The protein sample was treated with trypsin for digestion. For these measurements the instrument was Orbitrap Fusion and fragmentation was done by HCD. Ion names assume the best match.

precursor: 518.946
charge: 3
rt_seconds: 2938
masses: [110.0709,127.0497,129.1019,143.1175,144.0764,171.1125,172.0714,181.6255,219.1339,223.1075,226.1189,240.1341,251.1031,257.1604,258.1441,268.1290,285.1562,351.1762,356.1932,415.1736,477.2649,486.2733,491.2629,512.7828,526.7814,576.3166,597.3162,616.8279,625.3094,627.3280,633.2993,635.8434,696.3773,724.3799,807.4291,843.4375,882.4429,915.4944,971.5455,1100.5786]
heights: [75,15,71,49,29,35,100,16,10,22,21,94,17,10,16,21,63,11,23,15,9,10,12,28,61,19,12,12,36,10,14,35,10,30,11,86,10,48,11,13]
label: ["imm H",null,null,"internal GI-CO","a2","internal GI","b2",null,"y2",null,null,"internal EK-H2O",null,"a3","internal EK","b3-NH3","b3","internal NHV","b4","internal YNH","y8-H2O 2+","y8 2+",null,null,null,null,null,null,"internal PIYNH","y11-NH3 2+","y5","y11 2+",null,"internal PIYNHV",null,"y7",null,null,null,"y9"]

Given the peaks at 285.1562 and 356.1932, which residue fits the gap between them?
A gap of 71.0370 fits alanine (A), residue mass 71.0371.

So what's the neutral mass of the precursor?
It comes to 1553.816 Da, via (m/z − 1.00728) × 3.

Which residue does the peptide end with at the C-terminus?
Threonine (T).

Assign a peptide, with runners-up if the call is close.
NGIAVEKPIYNHVT
Reliability: 0.99

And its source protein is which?
Phosphoribulokinase, chloroplastic (At1g32060, P25697), residues 139 to 152.

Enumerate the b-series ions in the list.
b2, b3 and b4.

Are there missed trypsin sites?
It has none.

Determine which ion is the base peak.
The peak at m/z 172.0714 belongs to b2, i.e. the first 2 residues (NG), charge 1+.